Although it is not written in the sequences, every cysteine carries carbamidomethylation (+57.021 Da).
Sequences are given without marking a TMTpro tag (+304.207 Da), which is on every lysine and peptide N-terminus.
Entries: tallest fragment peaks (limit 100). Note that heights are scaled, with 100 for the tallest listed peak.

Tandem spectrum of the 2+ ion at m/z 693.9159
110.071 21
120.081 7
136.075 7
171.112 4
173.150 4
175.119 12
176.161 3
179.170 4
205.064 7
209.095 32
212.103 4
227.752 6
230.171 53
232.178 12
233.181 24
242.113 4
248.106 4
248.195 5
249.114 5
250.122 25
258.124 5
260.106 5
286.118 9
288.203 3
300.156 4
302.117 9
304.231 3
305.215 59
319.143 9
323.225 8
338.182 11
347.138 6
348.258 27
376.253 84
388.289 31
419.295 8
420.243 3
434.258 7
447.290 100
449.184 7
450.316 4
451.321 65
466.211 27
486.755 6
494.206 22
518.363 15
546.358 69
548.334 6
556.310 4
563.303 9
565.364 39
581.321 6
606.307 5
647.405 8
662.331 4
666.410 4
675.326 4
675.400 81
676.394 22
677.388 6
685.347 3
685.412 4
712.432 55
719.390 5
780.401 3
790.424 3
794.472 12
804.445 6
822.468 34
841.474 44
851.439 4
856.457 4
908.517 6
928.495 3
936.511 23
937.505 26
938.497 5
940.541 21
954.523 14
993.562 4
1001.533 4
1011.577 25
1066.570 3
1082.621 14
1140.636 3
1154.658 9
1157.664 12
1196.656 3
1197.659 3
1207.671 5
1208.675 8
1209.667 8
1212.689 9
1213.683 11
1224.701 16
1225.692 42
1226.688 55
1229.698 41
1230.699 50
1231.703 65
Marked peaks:
- y1, 451.32
- y2, 565.36
- y3, 712.43
- y4, 841.47
- y5, 940.54
- y6, 1011.58
- b1, 376.25
- b2, 447.29
- b3, 546.36
- b4, 675.40
- b5, 822.47
- b6, 936.51
- y2-NH3, 548.33
- y6-H2O, 993.56
- a1, 348.26
- a2, 419.30
- a3, 518.36
- a4, 647.41
- a5, 794.47
- a6, 908.52
- AV internal, 171.11
- AVE internal, 300.16
- Imm-F, 120.08
- cleaved tag, 305.22
Matches: {"AAVEFNK": 0.99}
Mass error: +0.6 ppm
Source protein: FK506-binding protein 15 (FKBP15, Q5T1M5)
Position in protein: 159-165
Protein's organism: Homo sapiens
Measured neutral mass: 1385.817 Da
Order not fixed by the main ion series: none

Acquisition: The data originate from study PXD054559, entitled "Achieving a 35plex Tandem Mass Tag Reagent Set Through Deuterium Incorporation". Organism of origin: Homo sapiens. Experimental condition: material: cells. Proteolytic enzyme: trypsin. Fragmentation: HCD.